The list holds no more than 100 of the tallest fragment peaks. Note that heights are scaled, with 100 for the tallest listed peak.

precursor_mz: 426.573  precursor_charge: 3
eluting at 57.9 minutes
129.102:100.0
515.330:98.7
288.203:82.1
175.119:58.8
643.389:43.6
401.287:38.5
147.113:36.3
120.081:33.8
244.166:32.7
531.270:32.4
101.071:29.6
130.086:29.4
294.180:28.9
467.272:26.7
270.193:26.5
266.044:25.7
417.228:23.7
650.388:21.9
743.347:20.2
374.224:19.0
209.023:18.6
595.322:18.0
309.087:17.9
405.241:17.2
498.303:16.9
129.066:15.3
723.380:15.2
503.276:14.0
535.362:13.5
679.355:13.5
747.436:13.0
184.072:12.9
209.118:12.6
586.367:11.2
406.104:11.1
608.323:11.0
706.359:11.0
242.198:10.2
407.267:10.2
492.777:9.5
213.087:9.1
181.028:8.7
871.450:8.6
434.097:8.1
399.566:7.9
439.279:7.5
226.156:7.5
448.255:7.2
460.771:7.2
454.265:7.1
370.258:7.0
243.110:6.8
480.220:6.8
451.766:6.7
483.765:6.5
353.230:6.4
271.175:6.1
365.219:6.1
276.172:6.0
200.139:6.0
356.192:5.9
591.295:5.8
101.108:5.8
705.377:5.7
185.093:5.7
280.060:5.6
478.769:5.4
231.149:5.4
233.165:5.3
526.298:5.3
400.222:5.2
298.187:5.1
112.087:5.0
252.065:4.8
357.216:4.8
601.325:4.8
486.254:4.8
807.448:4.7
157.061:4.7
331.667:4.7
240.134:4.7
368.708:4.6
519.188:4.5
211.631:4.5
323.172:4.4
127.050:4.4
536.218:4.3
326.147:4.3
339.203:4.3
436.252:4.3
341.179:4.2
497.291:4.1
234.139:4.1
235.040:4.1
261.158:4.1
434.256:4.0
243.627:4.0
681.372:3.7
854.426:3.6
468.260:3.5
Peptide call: RIM(ox)NPDKIFK (almost certain, 99%)
Molecular formula: C57H96N16O15S; Calculated mass: 1276.6962 Da; Explained intensity: 40%; Backbone bonds with an ion: 8 of 9; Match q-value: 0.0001; Protein: D-lactate dehydrogenase [cytochrome] 1, mitochondrial (DLD1, P32891); Species: Saccharomyces cerevisiae
Ion assignments:
101.11: immonium K
112.09: immonium R-NH3
120.08: immonium F
129.10: y1-H2O
130.09: y1-NH3
147.11: y1
209.12: b3 2+
242.20: a2
270.19: b2
276.17: y2-H2O
294.18: y2
341.18: internal PDK
353.23: b3-CH4SO
357.22: internal DKI
365.22: y6-H2O 2+
374.22: y6 2+
405.24: precursor-CH4SO 3+
407.27: y3
417.23: b3
454.27: internal PDKI
467.27: b4-CH4SO
483.77: b8-H2O 2+
503.28: a4
531.27: b4
535.36: y4
650.39: y5
679.36: b6-CH4SO
743.35: b6
747.44: y6
807.45: b7-CH4SO
854.43: b7-NH3
871.45: b7

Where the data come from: The origin of the sample is Saccharomyces cerevisiae. Sample conditions: material: mitochondria. Digested with trypsin. Instrument | Orbitrap Exploris 480.